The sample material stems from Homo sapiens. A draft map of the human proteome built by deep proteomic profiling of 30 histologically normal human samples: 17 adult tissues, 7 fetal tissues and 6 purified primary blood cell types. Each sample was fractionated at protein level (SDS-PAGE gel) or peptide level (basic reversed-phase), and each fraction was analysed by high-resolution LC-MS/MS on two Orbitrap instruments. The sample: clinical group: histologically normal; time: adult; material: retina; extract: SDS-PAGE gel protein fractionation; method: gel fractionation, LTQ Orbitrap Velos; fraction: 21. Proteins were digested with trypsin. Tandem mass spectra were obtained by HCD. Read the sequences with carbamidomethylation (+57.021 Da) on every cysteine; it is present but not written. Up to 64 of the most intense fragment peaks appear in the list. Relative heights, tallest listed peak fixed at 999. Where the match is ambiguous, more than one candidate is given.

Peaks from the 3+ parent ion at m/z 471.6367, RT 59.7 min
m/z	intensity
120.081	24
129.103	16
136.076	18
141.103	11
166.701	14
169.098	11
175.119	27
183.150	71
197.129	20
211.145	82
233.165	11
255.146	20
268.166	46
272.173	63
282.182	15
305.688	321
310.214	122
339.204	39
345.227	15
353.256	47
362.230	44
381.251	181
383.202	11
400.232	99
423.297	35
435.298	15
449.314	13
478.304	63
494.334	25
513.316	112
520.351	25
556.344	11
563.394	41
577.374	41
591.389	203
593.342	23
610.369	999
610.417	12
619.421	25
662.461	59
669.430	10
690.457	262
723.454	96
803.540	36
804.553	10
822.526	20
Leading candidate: APVLPLVLPLQPR [confident, 99%]
PTMs: none
Elemental formula: C68H117N17O15
Calculated mass: 1411.8915 Da
Precursor error: -2.3 ppm
Protein match: Rod outer segment membrane protein 1 (ROM1, Q03395)
Location: 2-14
Neutral mass: 1411.888 Da
Labelled peaks: 141.103 a2, 169.098 b2, 175.119 y1, 183.150 int LP-CO, 197.129 int PV, 211.145 int LP, 255.146 y2-NH3, 268.166 b3, 272.173 y2, 305.688 y5^2, 310.214 int PVL, 339.204 int PLQ, 353.256 a4, 362.230 y6^2, 381.251 b4, 383.202 y3-NH3, 400.232 y3, 423.297 int VLPL, 478.304 b5, 513.316 y4, 520.351 int PVLPL, 563.394 a6, 591.389 b6, 593.342 y5-NH3, 610.369 y5, 619.421 int PVLPLV, 662.461 a7, 690.457 b7, 723.454 y6, 803.540 b8, 822.526 y7